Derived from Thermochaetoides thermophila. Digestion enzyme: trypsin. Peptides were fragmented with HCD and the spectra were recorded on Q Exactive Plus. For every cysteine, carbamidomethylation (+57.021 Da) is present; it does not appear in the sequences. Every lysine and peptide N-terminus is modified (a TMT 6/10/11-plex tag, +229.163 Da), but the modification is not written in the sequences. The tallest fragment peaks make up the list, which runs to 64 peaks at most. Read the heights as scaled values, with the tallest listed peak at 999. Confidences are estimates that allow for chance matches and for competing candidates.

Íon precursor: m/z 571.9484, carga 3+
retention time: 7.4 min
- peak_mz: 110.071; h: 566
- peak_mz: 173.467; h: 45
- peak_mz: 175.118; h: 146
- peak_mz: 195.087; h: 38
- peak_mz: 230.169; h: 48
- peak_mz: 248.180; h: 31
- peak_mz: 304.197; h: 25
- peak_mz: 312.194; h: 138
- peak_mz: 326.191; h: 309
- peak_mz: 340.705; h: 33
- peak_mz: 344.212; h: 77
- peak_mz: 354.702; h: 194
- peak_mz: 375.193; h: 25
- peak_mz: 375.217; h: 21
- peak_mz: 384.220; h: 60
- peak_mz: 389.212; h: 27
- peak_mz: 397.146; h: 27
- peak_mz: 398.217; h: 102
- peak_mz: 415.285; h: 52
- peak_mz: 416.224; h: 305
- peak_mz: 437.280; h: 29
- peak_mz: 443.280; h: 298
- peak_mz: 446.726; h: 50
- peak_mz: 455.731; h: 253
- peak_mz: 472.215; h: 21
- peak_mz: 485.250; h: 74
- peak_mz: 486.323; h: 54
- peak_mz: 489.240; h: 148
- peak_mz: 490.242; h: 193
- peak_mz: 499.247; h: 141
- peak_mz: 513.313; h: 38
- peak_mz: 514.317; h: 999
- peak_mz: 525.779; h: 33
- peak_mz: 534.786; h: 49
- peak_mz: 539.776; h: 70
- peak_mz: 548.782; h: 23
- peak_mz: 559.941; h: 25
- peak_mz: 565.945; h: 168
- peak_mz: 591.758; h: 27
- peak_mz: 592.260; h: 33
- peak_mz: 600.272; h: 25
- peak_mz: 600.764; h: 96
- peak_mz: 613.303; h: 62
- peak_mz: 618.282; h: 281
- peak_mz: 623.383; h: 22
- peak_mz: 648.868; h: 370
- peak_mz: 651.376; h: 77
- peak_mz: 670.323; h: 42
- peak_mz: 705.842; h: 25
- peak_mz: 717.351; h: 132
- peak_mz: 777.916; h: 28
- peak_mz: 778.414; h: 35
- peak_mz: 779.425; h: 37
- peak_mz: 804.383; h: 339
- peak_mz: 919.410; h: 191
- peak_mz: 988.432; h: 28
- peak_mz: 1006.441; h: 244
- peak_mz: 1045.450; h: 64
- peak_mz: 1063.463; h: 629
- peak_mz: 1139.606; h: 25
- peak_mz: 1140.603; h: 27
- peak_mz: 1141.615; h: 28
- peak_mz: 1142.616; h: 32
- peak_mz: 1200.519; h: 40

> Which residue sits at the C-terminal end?
It is arginine (R).

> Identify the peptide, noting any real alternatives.
NVAHGSDSVENAER
Confidence: confident, 99%

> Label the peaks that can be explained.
{"y1 +R": 175.118, "y4 +NAE": 489.240, "y5 +E": 618.282, "y6 +V": 717.351, "y7 +S": 804.383, "y8 +D": 919.410, "y9 +S": 1006.441, "y10 +G": 1063.463, "y11 +H": 1200.519, "y11^2": 600.764, "b1 +N": 344.212, "b2 +V": 443.280, "b3 +A": 514.317, "b4 +H": 651.376, "b4^2": 326.191, "b5^2 +G": 354.702, "b6^2 +S": 398.217, "b7^2 +D": 455.731, "b8^2 +S": 499.247, "b9^2 +V": 548.782, "b10^2 +E": 613.303, "b11^2 +N": 670.323, "b12^2 +A": 705.842, "y4-NH3": 472.215, "y5-H2O": 600.272, "y9-H2O": 988.432, "y10-H2O": 1045.450, "y11-H2O^2": 591.758, "b6-H2O^2": 389.212, "b7-H2O^2": 446.726, "b8-H2O^2": 490.242, "b9-H2O^2": 539.776, "a2": 415.285, "a3": 486.323, "a4": 623.383, "precursor-H2O^3": 565.945, "internal HG": 195.087, "internal HGSD": 397.146, "immonium H": 110.071, "whole tag": 230.169, "y11-H2O^2 M+1": 592.260}

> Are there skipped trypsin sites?
None.

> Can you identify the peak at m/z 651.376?
What appears at m/z 651.376 is b4, namely the first 4 residues (NVAH), charge 1+.